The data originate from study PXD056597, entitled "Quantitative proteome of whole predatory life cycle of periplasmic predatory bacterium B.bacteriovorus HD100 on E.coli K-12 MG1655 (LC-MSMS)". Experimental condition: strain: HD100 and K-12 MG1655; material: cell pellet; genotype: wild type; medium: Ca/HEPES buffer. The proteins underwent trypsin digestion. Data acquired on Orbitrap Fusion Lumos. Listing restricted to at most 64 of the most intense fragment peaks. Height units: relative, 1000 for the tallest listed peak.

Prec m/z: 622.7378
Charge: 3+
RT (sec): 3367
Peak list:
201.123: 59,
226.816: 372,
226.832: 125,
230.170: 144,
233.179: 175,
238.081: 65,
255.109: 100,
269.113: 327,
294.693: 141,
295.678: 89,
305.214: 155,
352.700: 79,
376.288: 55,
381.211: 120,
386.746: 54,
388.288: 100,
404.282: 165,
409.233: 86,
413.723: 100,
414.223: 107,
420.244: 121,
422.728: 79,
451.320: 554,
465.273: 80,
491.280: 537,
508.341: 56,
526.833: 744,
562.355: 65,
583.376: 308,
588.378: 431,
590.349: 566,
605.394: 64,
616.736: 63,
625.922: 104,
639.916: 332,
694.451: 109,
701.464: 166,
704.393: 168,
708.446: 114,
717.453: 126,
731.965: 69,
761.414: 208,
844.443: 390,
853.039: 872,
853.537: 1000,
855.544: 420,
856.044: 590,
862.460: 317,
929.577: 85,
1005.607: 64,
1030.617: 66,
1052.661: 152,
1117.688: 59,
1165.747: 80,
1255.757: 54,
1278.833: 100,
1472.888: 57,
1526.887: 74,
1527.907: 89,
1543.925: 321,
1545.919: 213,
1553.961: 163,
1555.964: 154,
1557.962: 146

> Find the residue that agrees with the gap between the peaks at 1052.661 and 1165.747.
Gap: 113.086 | Match: leucine or isoleucine (L/I) | Residue mass: 113.084

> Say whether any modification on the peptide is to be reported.
Yes. To report: a TMTpro tag on the N-terminus, a TMTpro tag on K2 and a TMTpro tag on K8.

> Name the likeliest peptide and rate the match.
1) [TMTpro]-VK[TMTpro]TDILHK[TMTpro] | almost certain, 99%

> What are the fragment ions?
294.693 -> y2^2+, 305.214 -> whole tag, 376.288 -> a1, 404.282 -> b1, 451.320 -> y1, 526.833 -> b4^2+, 583.376 -> b5^2+, 588.378 -> y2, 616.736 -> prec-H2O^3+, 639.916 -> b6^2+, 701.464 -> y3, 708.446 -> b7^2+, 731.965 -> y7^2+, 929.577 -> y5, 1030.617 -> y6, 1052.661 -> b4, 1165.747 -> b5, 1278.833 -> b6

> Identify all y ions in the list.
y1, y2, y3, y5, y6 and y7.